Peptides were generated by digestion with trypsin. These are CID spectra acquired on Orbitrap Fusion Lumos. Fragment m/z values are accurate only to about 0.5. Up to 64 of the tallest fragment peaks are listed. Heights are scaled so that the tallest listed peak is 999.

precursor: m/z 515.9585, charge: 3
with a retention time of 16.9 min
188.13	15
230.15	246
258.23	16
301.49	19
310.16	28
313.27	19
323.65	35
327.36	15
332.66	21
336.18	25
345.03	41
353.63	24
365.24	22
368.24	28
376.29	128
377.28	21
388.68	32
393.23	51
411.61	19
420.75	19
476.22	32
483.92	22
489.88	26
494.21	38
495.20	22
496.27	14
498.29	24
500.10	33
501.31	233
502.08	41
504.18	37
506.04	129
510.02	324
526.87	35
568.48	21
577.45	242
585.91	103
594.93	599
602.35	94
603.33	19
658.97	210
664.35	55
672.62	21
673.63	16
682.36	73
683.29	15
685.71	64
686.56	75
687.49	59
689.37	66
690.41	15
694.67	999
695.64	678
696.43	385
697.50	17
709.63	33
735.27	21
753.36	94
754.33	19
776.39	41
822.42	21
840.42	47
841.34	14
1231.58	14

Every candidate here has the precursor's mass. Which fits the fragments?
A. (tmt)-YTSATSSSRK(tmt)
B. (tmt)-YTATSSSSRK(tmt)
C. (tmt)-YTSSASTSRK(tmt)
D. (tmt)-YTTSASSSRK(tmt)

The peptide is (tmt)-YTTSASSSRK(tmt) (D).

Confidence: high
Matched peaks: 310.16 y3^2 | 365.24 a1 | 368.24 b5-H2O^2 | 376.29 y1 | 393.23 b1 | 494.21 b2 | 510.02 prec-H2O^3 | 526.87 y8^2 | 585.91 b9^2 | 602.35 y3-NH3 | 603.33 y3-NH3 M+1 | 664.35 b4-H2O | 682.36 b4 | 683.29 b4 M+1 | 689.37 y4-NH3 | 690.41 y4-NH3 M+1 | 753.36 b5 | 754.33 b5 M+1 | 776.39 y5-NH3 | 822.42 b6-H2O | 840.42 b6 | 841.34 b6 M+1